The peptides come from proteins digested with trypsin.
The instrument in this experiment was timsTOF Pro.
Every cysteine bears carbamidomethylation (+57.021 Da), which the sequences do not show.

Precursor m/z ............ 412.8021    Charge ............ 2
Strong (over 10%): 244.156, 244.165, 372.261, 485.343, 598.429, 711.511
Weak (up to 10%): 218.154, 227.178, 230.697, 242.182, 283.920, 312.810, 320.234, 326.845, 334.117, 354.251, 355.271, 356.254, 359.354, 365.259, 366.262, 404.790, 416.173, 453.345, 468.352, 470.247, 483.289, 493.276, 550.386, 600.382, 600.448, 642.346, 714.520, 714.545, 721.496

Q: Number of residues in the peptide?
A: Its length is 7 residues.

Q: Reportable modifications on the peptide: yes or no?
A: None to report.

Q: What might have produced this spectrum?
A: LLLLKPK (confident, 99%)

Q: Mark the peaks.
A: b2 = 227.178, y2 = 244.165, y3-H2O = 354.251, int. LLK = 355.271, y6++ = 356.254, y3 = 372.261, b4 = 453.345, int. LLLK = 468.352, y4 = 485.343, y5 = 598.429, y6 = 711.511